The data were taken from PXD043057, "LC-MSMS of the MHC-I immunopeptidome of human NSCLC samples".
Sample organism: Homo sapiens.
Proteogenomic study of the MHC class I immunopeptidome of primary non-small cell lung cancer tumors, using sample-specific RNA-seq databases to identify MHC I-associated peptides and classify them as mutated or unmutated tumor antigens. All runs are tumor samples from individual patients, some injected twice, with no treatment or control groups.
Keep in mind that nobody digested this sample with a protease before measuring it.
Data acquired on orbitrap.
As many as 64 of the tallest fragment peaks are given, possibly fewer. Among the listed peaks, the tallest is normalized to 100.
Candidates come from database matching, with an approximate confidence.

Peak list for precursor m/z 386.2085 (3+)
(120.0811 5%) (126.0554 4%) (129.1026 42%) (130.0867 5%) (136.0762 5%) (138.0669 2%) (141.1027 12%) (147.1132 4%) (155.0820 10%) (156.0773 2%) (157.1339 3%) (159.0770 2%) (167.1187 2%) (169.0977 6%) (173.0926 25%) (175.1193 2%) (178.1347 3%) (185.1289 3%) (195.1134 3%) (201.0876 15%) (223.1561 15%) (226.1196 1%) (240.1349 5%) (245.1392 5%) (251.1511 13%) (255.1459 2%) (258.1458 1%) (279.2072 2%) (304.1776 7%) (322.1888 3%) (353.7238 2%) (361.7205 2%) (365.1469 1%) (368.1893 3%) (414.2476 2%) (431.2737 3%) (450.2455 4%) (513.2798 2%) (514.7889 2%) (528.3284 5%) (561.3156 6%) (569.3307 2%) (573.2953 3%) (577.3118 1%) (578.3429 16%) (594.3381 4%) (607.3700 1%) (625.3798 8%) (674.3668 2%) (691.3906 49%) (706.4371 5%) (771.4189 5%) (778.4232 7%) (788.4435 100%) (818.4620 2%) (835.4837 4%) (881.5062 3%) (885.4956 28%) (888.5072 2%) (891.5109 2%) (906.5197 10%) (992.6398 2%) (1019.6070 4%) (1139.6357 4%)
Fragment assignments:
594.3381	y4
691.3906	y5
788.4435	y6
885.4956	y7
201.0876	b2
577.3118	y4-NH3
674.3668	y5-NH3
771.4189	y6-NH3
173.0926	a2
141.1027	AP-CO internal
167.1187	PP-CO internal
169.0977	AP internal
195.1134	PP internal
226.1196	PQ internal
607.3700	PPQKR internal
136.0762	imm Y
Putative peptide: AEAPPPQKRY [almost certain, 99%]
PTMs: none
Chemical formula: C52H81N15O15
Mass error: +0.0 ppm
Matched intensity: 52%
Cleavages seen: 5 of 9
Species: Homo sapiens
Observed mass: 1155.604 Da
Probable co-eluting peptide: HLAEKFRQK, charge 3, m/z 386.22; its peaks: y1 147.1132, b2 251.1511, b3 322.1888, y3 431.2737, y4 578.3429, y5 706.4371, y6 835.4837, y7 906.5197, y8 1019.6070